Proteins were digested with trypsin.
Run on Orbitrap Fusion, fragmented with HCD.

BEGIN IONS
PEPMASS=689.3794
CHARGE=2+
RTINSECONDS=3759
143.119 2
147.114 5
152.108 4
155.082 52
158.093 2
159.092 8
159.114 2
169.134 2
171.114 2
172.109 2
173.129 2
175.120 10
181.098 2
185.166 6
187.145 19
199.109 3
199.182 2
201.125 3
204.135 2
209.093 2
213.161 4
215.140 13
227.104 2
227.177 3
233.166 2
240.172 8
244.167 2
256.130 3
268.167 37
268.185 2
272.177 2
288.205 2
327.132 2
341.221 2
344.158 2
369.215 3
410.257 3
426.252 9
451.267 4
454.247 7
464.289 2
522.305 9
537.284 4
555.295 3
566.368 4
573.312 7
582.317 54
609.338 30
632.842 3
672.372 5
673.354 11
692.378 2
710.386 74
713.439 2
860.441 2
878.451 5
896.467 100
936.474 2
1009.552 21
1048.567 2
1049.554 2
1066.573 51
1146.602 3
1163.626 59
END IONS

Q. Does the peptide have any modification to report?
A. No, none to report.

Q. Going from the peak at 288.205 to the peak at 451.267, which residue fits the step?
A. Peak-to-peak difference 163.062; matches tyrosine (Y), residue mass 163.063.

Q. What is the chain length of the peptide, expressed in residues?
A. It has 12 residues.

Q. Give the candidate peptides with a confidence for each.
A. LTPGLWTSAYLR (prob. 99%)

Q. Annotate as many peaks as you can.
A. 143.119 [int(GL-28)] | 155.082 [int(PG)] | 158.093 [y(1)-17] | 159.092 [imm(W)] | 171.114 [int(GL)] | 175.120 [y(1)] | 181.098 [int(TP-18)] | 187.145 [a(2)] | 199.109 [int(TP)] | 215.140 [b(2)] | 256.130 [int(TPG)] | 268.167 [int(PGL)] | 288.205 [y(2)] | 341.221 [a(4)] | 369.215 [b(4)] | 451.267 [y(3)] | 454.247 [int(PGLW)] | 464.289 [b(5)-18] | 522.305 [y(4)] | 555.295 [int(PGLWT)] | 573.312 [y(10)-18^2] | 582.317 [y(10)^2] | 609.338 [y(5)] | 632.842 [y(11)^2] | 692.378 [y(6)-18] | 710.386 [y(6)] | 878.451 [y(7)-18] | 896.467 [y(7)] | 1009.552 [y(8)] | 1048.567 [y(9)-18] | 1049.554 [y(9)-17] | 1066.573 [y(9)] | 1146.602 [y(10)-17] | 1163.626 [y(10)]

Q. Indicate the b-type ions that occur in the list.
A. b2 and b4.

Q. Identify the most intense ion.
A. m/z 896.467 is identified as y(7), representing the last 7 residues (WTSAYLR), charge 1+.